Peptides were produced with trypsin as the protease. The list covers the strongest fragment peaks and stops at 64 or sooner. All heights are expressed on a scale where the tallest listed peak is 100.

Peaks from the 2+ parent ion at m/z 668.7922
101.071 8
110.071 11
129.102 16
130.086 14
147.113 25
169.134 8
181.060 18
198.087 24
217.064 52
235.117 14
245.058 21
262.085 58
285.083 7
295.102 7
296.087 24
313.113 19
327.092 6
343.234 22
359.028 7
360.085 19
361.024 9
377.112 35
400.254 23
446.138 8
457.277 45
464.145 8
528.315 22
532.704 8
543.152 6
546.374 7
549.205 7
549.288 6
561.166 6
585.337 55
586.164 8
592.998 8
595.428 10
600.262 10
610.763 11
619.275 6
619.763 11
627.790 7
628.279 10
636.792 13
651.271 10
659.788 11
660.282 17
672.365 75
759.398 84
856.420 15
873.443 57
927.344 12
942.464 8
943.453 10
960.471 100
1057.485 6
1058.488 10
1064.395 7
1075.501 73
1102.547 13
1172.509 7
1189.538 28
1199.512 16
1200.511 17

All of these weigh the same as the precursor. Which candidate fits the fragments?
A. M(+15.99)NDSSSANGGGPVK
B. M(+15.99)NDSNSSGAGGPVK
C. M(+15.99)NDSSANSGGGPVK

M(+15.99)NDSNSSGAGGPVK, choice B.

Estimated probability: 0.99
Peak annotations:
y1 147.113
y3 343.234
y4 400.254
y5 457.277
y6 528.315
y7 585.337
y8 672.365
y9 759.398
y10 873.443
y11 960.471
y12 1075.501
y13 1189.538
b2 262.085
b3 377.112
b4 464.145
y1-H2O 129.102
y1-NH3 130.086
y10-NH3 856.420
y11-H2O 942.464
y11-NH3 943.453
y12-H2O 1057.485
y12-NH3 1058.488
y13-NH3 1172.509
b2-CH4SO 198.087
b2-NH3 245.058
b3-CH4SO 313.113
b3-NH3 360.085
b4-H2O 446.138
b5-NH3 561.166
precursor-CH4SO++ 636.792
precursor-H2O++ 659.788
precursor-NH3++ 660.282